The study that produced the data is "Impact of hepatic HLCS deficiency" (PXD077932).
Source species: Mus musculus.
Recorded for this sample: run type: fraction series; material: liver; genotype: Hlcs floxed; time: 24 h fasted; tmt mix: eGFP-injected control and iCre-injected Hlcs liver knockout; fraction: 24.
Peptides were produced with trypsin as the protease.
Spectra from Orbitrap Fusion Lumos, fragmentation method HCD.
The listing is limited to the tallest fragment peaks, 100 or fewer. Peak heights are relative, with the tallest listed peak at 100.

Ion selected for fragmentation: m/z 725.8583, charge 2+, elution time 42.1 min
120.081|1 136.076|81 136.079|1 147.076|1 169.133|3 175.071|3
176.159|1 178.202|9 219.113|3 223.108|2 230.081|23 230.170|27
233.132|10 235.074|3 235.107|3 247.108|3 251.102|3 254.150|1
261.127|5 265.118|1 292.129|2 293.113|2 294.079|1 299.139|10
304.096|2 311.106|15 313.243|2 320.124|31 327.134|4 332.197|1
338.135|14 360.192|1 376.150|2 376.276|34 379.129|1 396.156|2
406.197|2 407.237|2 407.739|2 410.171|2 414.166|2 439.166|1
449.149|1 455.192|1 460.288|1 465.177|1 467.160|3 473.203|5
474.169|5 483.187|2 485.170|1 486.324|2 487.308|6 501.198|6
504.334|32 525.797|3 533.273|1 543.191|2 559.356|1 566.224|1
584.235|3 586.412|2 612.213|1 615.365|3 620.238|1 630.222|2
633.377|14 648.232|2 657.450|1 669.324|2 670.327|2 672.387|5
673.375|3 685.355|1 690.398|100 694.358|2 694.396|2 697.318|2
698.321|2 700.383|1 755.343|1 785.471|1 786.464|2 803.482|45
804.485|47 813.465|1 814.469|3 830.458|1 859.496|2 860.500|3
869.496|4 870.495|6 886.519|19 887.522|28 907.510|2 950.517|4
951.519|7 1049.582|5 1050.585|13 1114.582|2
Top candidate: SSYYM[+15.9949]IGEQK[+229.1629] (99%)
Chemical formula: C61[13C]4H100N13[15N]O21S; Precursor mass error: +0.5 ppm; Backbone bonds with an ion: 8 of 9; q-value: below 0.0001; Taxon: Mus musculus; Measured neutral mass: 1449.702 Da; Residues the ladder does not order: none
Fragment annotation: y4 = 690.398 | immonium Y = 136.076 | y5 = 803.482 | y1 = 376.276 | y2 = 504.334 | b3-H2O = 320.124 | intact tag = 230.170 | y6-CH4SO = 886.519 | YM[+15.9949] internal = 311.106 | y3 = 633.377 | b3 = 338.135 | M[+15.9949]I-CO internal = 233.132 | YY-CO internal = 299.139 | b4 = 501.198 | y2-NH3 = 487.308 | YYM[+15.9949] internal = 474.169 | y4-H2O = 672.387 | a4 = 473.203 | y7-CH4SO = 1049.582 | M[+15.9949]I internal = 261.127 | y6 = 950.517 | YY internal = 327.134 | b5-CH4SO = 584.235 | y3-H2O = 615.365 | y4-NH3 = 673.375 | b2 = 175.071 | SY internal = 251.102 | SYY internal = 414.166 | SY-CO internal = 223.108 | b4-H2O = 483.187 | y2-H2O = 486.324 | b6-CH4SO = 697.318 | b5 = 648.232 | SYY-H2O internal = 396.156 | b5-H2O = 630.222 | a2 = 147.076 | a5 = 620.238 | y5-H2O = 785.471